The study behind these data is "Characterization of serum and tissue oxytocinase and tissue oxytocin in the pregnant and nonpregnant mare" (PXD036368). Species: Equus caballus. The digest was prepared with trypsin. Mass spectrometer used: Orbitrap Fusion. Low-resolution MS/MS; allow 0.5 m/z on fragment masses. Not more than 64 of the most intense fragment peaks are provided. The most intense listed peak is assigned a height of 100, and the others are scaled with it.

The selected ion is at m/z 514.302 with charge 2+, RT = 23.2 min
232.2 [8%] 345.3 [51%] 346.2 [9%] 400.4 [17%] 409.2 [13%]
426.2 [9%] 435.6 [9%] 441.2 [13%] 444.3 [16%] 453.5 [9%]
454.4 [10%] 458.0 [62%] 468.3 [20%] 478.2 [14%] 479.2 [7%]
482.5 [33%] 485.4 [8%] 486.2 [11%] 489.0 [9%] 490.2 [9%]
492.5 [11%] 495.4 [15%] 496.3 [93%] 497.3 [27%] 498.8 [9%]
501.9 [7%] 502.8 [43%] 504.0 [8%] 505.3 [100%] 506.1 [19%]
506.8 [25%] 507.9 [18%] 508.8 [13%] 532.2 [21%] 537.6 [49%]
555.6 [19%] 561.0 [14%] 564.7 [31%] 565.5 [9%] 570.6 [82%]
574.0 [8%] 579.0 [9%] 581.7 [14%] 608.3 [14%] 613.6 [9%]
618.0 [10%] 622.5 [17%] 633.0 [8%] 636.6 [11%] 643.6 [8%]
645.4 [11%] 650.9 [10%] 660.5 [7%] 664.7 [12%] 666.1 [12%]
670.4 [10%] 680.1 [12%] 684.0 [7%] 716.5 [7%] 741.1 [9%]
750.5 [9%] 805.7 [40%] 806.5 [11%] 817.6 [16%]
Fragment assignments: y4 = 532.2; y5 = 645.4; y6 = 716.5; y7 = 817.6; y8(2+) = 458.0; b5 = 496.3; b5-H2O = 478.2; precursor-H2O(2+) = 505.3; b5 iso1 = 497.3
Plausible peptides: {"LPTAIM[Oxidation]PLR": "99%"}
Chemical formula: C46H82N12O12S
Backbone bonds with an ion: 5 of 8
Protein match: Leucyl-cystinyl aminopeptidase (LNPEP, A0A9L0TDM5)
Location: 198-206
Neutral mass: 1026.589 Da